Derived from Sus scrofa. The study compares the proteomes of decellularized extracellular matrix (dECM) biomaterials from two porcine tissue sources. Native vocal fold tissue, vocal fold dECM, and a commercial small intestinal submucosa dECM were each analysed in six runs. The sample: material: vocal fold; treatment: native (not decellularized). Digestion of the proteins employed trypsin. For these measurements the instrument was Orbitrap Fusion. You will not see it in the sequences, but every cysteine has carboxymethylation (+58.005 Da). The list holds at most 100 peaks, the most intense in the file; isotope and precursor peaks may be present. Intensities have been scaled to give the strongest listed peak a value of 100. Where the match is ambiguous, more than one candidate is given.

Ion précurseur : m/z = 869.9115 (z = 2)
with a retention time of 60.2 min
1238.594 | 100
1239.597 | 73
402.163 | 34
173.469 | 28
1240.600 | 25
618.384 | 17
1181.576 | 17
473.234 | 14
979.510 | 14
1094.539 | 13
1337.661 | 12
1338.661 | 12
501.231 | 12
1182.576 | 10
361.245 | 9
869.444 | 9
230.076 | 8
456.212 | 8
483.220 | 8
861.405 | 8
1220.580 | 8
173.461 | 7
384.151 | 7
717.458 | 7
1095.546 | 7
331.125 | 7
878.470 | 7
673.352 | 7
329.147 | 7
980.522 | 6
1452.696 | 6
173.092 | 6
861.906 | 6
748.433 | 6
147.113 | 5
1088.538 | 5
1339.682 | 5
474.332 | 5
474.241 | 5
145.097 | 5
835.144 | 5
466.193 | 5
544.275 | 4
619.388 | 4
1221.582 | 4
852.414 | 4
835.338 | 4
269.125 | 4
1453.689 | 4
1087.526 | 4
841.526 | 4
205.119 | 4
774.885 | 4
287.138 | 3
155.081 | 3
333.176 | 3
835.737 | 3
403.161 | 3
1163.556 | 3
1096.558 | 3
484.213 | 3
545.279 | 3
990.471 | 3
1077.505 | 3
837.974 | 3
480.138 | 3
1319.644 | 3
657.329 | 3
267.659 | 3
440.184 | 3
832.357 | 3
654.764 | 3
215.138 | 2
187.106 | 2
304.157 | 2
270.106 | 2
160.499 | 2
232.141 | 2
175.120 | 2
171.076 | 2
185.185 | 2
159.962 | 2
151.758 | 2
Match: ATNDVGSDTCVGSITLK
Chance of being right: 99%
PTMs: only the fixed ones
Calculated monoisotopic mass: 1737.8091 Da
Matched intensity: 76%
Observed mass: 1737.808 Da
Stretches of unproven order: A1-T2, G12-S13, T15-L16
Explained peaks: y1 at 147.113; y3 at 361.245; y4 at 474.332; y6 at 618.384; y7 at 717.458; y8 at 878.470; y9 at 979.510; y10 at 1094.539; y11 at 1181.576; y12 at 1238.594; y13 at 1337.661; y14 at 1452.696; b2 at 173.092; b3 at 287.138; b4 at 402.163; b5 at 501.231; y10-17 at 1077.505; y11-18 at 1163.556; y12-18 at 1220.580; y13-18 at 1319.644; b2-18 at 155.081; b3-18 at 269.125; b3-17 at 270.106; b4-18 at 384.151; b5-18 at 483.220; b5-17 at 484.213; a2 at 145.097; a5 at 473.234; p-17^2 at 861.405; internal IT at 215.138; internal ND at 230.076; internal NDV at 329.147; internal TND at 331.125; a5+i at 474.241; y6+i at 619.388; p-17^2+i at 861.906; y9+i at 980.522; y10+i at 1095.546; y10+2i at 1096.558; y11+i at 1182.576; y12-18+i at 1221.582; y12+i at 1239.597; y12+2i at 1240.600; y13+i at 1338.661; y14+i at 1453.689